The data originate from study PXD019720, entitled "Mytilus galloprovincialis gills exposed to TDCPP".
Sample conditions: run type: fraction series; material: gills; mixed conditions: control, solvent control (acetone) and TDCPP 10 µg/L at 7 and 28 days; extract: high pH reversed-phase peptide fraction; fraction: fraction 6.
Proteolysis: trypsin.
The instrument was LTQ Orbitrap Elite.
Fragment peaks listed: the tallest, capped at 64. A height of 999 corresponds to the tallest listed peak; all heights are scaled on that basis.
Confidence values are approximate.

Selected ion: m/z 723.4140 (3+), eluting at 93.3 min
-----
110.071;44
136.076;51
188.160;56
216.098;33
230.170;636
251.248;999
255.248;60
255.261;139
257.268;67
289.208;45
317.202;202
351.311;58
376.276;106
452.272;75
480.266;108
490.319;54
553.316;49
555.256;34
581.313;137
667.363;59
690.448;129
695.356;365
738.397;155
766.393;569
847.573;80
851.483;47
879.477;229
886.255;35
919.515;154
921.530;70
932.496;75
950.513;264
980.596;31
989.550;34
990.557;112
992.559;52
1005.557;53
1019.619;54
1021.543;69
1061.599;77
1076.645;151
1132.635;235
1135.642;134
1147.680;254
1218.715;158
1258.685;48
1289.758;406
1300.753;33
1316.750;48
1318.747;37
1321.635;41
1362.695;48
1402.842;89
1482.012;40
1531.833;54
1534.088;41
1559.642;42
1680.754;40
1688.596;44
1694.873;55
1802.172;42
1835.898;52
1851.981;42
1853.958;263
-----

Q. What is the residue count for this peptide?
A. The peptide is 15 residues long.

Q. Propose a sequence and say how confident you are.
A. (tmt)-SYTNAIAAAGGDK(tmt)NK(tmt), confident

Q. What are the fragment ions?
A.
- 230.17: intact tag
- 766.39: b5
- 1289.76: y9
- 695.36: b4
- 950.51: b7
- 1147.68: y7
- 879.48: b6
- 317.20: b1
- 1218.72: y8
- 738.40: a5
- 1076.65: y6
- 581.31: b3
- 480.27: b2
- 376.28: y1
- 1402.84: y10
- 847.57: y3
- 452.27: a2
- 932.50: b7-H2O
- 1021.54: b8
- 667.36: a4
- 1019.62: y5
- 490.32: y2
- 136.08: imm Y
- 553.32: a3
- 851.48: a6
- 289.21: a1
- 216.10: int. TN

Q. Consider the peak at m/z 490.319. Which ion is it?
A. m/z 490.319 is y2: the last 2 residues (NK), charge 1+.

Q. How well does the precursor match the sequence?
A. theoretical_mz=723.4141; error=-0.2 ppm.

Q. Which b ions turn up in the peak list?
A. b1, b2, b3, b4, b5, b6, b7 and b8.

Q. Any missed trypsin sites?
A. Missed cleavages: 1; C-terminal to K13.